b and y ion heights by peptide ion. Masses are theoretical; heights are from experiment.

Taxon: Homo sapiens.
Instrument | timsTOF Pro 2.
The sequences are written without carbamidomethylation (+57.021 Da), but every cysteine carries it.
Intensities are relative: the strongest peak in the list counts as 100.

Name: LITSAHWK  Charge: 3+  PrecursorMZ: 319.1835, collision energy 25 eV
271.1477; 94% (y4 2+)
328.2231; 69% (b3)
333.1921; 78% (y2)
405.2189; 89% (b7 2+)
470.2510; 56% (y3)
541.2881; 42% (y4)
628.3202; 79% (y5)
729.3679; 100% (y6)

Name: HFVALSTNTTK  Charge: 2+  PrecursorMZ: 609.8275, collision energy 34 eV
248.1605; 9% (y2)
285.1346; 8% (b2)
349.2082; 17% (y3)
384.2030; 12% (b3)
455.2401; 20% (b4)
463.2511; 33% (y4)
564.2988; 10% (y5)
568.3242; 30% (b5)
651.3308; 47% (y6)
655.3562; 14% (b6)
756.4039; 7% (b7)
764.4149; 30% (y7)
835.4520; 100% (y8)
870.4468; 13% (b8)
934.5204; 94% (y9)
971.4945; 7% (b9)
1072.5422; 14% (b10)
1081.5887; 36% (y10)

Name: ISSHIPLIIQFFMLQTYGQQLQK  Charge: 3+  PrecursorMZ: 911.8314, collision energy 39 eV
275.1714; 36% (y2)
388.2554; 38% (y3)
431.2633; 44% (b8 2+)
487.8053; 100% (b9 2+)
516.3140; 21% (y4)
538.2984; 5% (b5)
547.2855; 42% (y9 2+)
551.8346; 57% (b10 2+)
625.3688; 49% (b11 2+)
635.3511; 39% (b6)
644.3726; 36% (y5)
669.3477; 41% (y11 2+)
698.9030; 48% (b12 2+)
701.3940; 78% (y6)
748.4352; 33% (b7)
764.4232; 87% (b13 2+)
816.4161; 36% (y13 2+)
820.9653; 48% (b14 2+)
861.5193; 85% (b8)
864.4574; 37% (y7)
880.4454; 11% (y14 2+)
884.9946; 53% (b15 2+)
935.5184; 78% (b16 2+)
965.5051; 47% (y8)
974.6033; 25% (b9)
1017.0500; 35% (b17 2+)
1093.5636; 94% (y9)
1098.5979; 73% (y18 2+)
1102.6619; 52% (b10)
1109.5901; 32% (b19 2+)
1155.1399; 51% (y19 2+)
1173.6194; 22% (b20 2+)
1206.6477; 36% (y10)
1230.1614; 26% (b21 2+)
1249.7303; 34% (b11)
1310.7014; 27% (y22 2+)
1337.6882; 24% (y11)
1396.7987; 12% (b12)
1527.8392; 26% (b13)
1640.9233; 18% (b14)

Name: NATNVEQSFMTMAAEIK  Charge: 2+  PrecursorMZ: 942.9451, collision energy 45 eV
260.1969; 14% (y2)
287.1350; 16% (b3)
389.2395; 43% (y3)
401.1779; 45% (b4)
460.2766; 25% (y4)
500.2463; 100% (b5)
531.3137; 37% (y5)
629.2889; 54% (b6)
662.3542; 77% (y6)
757.3475; 23% (b7)
763.4019; 79% (y7)
844.3795; 54% (b8)
894.4423; 54% (y8)
991.4479; 10% (b9)
1041.5107; 33% (y9)
1122.4884; 14% (b10)
1128.5427; 73% (y10)
1223.5361; 17% (b11)
1256.6013; 37% (y11)
1354.5767; 8% (b12)
1385.6439; 42% (y12)
1425.6138; 2% (b13)
1484.7124; 15% (y13)
1496.6509; 8% (b14)
1598.7552; 7% (y14)
1625.6935; 6% (b15)
1699.8030; 4% (y15)

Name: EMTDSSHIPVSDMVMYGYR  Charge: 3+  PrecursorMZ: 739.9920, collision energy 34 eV
395.2037; 38% (y3)
460.2119; 22% (y7 2+)
558.2671; 32% (y4)
561.2413; 30% (y9 2+)
592.7662; 30% (b11 2+)
650.2797; 10% (b12 2+)
659.3019; 26% (y11 2+)
689.3076; 100% (y5)
715.8000; 22% (b13 2+)
765.3342; 22% (b14 2+)
784.3734; 24% (y13 2+)
788.2880; 13% (b7)
788.3760; 25% (y6)
871.4055; 17% (y15 2+)
901.3720; 14% (b8)
919.4164; 16% (y7)
928.9189; 18% (y16 2+)
979.4427; 17% (y17 2+)
1034.4434; 10% (y8)
1097.4932; 11% (b10)
1121.4755; 10% (y9)
1184.5253; 16% (b11)
1220.5438; 2% (y10)
1299.5521; 28% (b12)
1317.5966; 32% (y11)
1430.5927; 15% (b13)

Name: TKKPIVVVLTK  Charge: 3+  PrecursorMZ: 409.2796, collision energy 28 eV
230.1499; 28% (b2)
248.1605; 100% (y2)
284.6945; 88% (b5 2+)
358.2449; 42% (b3)
361.2445; 78% (y3)
455.2976; 35% (b4)
460.3130; 43% (y4)
559.3813; 57% (y5)
568.3817; 51% (b5)
658.4498; 32% (y6)
667.4501; 45% (b6)
766.5186; 39% (b7)
868.5866; 45% (y8)